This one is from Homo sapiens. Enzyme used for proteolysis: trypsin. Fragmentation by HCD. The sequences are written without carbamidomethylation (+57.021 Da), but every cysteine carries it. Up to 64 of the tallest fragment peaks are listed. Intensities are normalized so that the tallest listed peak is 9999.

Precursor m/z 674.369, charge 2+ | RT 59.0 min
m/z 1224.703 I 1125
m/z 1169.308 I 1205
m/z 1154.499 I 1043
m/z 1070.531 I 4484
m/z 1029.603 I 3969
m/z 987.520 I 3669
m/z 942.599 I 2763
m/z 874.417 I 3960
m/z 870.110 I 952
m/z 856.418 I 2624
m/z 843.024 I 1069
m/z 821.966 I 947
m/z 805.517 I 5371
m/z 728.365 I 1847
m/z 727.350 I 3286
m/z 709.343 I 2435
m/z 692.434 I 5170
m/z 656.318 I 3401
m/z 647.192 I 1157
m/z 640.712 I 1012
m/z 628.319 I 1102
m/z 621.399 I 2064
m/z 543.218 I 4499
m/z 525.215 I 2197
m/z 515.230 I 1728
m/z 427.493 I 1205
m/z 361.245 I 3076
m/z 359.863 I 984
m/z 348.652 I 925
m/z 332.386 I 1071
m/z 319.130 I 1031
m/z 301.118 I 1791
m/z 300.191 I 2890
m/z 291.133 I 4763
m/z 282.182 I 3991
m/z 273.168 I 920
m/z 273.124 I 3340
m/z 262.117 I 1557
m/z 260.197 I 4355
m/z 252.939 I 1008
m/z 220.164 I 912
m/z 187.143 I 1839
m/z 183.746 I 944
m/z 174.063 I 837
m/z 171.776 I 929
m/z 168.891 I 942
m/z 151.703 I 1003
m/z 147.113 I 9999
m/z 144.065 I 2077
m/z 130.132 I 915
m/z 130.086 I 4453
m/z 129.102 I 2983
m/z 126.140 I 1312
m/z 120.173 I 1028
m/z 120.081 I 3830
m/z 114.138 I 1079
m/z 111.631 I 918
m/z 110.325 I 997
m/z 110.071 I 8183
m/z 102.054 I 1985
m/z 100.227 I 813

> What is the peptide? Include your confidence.
[Acetyl]-EFSHIAFLTIK - confident, 99%

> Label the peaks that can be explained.
102.054 (immonium E); 110.071 (immonium H); 120.081 (immonium F); 129.102 (y1-H2O); 130.086 (y1-NH3); 144.065 (a1); 147.113 (y1); 260.197 (y2); 291.133 (a2); 301.118 (b2-H2O); 319.130 (b2); 361.245 (y3); 525.215 (b4-H2O); 543.218 (b4); 621.399 (y5); 692.434 (y6); 709.343 (b6-H2O); 727.350 (b6); 805.517 (y7); 874.417 (b7); 1029.603 (y9); 1070.531 (b9-H2O)

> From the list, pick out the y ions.
y1, y2, y3, y5, y6, y7 and y9.

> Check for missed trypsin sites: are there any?
None present.

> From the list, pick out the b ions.
b2, b4, b6 and b7.